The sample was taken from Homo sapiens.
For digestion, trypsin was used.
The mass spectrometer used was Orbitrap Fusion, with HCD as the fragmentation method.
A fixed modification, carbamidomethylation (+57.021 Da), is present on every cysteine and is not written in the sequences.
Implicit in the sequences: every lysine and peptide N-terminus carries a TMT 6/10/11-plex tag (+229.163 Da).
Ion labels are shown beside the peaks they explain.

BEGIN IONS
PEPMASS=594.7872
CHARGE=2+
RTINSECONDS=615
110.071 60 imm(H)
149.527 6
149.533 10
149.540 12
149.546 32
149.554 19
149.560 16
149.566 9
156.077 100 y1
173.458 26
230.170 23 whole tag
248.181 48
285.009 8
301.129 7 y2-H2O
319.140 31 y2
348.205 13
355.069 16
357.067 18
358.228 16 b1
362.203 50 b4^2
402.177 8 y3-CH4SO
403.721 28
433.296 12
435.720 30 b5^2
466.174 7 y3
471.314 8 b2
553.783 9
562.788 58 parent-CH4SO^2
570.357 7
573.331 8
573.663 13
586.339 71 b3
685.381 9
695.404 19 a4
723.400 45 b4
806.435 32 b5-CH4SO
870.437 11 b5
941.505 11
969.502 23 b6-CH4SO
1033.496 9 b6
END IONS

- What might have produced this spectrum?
  - QIDHM(ox)YH | almost certain

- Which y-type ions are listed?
  y1, y2 and y3.

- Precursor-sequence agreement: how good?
  Theory gives m/z 594.7871; the error is then +0.2 ppm.

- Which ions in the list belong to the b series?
  b1, b2, b3, b4, b5 and b6.

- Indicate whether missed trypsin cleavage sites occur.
  Zero missed sites.